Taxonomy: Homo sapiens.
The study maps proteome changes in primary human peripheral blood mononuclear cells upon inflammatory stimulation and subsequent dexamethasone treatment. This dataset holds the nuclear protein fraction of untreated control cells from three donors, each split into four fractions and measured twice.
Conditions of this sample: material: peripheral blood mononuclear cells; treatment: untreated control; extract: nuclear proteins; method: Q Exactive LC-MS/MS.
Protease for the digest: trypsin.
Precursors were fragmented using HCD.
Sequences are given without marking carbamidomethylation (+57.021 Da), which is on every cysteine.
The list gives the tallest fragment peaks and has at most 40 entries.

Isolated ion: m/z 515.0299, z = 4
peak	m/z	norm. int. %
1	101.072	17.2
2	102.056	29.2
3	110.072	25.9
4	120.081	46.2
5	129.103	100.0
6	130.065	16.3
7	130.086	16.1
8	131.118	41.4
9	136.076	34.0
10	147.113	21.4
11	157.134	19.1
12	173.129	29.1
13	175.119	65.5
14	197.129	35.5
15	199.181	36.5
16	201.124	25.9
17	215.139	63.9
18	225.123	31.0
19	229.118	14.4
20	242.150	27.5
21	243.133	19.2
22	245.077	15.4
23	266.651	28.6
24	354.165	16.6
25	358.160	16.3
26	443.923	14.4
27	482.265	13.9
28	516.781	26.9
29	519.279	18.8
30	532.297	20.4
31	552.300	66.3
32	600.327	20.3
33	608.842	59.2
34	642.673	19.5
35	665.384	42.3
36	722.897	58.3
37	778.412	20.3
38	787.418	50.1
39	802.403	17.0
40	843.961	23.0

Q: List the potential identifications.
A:
1. IQELEDLLAKEKDNSRR, secure, 99%

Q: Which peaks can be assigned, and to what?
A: {"y9++": 552.300, "y1": 175.119, "int. EL-CO": 215.139, "y10++": 608.842, "y12++": 722.897, "y13++": 787.418, "y11++": 665.384, "b2-NH3": 225.123, "E immonium": 102.056, "y4++": 266.651, "b2": 242.150, "y8++": 516.781, "int. DL-CO": 201.124, "y14++": 843.961, "y4": 532.297, "y10-NH3++": 600.327, "y13-H2O++": 778.412, "int. EL": 243.133, "Q immonium": 101.072, "b3-NH3": 354.165, "int. LED": 358.160, "int. ED": 245.077, "int. DL": 229.118, "y11+++": 443.923, "y12+++": 482.265}

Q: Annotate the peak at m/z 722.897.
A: The ion observed at m/z 722.897 is y12++. It represents the last 12 residues (DLLAKEKDNSRR), charge 2+.

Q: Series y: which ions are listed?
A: y1, y4, y8, y9, y10, y11, y12, y13 and y14.